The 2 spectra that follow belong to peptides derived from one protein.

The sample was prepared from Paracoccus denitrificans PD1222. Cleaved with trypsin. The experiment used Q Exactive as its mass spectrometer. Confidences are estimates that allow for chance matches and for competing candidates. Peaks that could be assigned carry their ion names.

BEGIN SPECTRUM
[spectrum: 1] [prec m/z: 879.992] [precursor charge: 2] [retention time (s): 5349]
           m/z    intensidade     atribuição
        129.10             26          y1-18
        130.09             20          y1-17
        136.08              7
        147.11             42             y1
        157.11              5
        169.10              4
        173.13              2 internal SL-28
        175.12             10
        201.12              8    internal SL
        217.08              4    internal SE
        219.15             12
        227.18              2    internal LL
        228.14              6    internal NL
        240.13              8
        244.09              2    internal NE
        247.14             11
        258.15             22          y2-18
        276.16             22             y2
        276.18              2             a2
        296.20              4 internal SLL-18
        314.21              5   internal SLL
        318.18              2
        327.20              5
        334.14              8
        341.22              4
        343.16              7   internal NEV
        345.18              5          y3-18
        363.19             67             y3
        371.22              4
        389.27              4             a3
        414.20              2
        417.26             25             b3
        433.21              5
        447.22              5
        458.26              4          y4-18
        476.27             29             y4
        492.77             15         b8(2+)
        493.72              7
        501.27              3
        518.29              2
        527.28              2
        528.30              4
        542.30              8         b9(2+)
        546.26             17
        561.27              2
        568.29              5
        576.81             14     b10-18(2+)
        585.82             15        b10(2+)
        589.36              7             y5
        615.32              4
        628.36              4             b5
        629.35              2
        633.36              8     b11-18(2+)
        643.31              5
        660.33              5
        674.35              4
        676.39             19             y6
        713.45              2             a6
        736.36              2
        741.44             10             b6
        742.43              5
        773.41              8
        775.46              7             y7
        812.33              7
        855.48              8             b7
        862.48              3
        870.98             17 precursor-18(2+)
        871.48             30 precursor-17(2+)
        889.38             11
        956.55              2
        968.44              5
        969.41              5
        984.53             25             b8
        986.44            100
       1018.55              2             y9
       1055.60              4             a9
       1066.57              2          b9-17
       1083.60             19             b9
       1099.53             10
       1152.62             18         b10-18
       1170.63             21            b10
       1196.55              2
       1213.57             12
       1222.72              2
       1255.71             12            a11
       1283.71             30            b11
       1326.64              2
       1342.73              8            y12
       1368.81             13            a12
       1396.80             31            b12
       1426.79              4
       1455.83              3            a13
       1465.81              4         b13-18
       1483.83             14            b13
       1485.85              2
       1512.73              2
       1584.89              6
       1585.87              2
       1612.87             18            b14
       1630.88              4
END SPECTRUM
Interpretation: RFLPNLNEVSLLSEK
Match confidence: 99%
Likely also present: VFADLNLPPMDAANDR (2+), giving 175.12 = y1, 247.14 = b2, 318.18 = b3, 433.21 = b4, 546.26 = y5, 660.33 = b6, 889.38 = y8, 986.44 = y9, 1099.53 = y10, 1213.57 = y11

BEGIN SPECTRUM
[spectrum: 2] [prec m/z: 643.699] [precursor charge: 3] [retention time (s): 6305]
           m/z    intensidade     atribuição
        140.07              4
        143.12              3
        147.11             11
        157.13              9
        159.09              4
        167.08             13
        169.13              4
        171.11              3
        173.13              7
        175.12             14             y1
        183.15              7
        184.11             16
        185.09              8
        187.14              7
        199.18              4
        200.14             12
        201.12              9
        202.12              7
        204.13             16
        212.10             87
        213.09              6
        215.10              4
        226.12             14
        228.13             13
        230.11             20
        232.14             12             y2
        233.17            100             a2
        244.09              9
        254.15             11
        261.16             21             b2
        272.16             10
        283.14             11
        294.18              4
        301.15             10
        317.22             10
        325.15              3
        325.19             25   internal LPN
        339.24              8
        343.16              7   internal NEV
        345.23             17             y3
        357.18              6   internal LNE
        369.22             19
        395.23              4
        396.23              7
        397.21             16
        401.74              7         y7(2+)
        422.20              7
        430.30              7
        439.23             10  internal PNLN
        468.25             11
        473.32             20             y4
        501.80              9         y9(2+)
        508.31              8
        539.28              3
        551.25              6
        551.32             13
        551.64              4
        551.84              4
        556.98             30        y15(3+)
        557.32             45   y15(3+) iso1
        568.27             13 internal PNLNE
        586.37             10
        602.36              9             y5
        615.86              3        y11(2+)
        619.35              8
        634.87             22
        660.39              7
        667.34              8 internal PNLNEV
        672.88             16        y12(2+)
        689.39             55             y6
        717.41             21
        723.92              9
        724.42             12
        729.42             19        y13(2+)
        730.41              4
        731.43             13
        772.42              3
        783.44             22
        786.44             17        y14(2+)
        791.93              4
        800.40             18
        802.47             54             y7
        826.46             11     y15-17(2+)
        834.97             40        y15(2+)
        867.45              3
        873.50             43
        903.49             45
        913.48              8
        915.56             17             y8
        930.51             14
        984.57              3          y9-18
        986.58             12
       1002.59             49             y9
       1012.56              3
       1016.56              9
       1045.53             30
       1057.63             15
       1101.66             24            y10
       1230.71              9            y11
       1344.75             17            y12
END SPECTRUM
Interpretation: FLPNLNEVSLLSEKLGR
Match confidence: 99%

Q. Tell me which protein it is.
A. Large ribosomal subunit protein bL28 (rpmB, A1B4S6).

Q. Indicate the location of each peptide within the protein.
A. RFLPNLNEVSLLSEK (28-42), FLPNLNEVSLLSEKLGR (29-45).

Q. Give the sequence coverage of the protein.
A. A total of 18 of 91 residues (20%).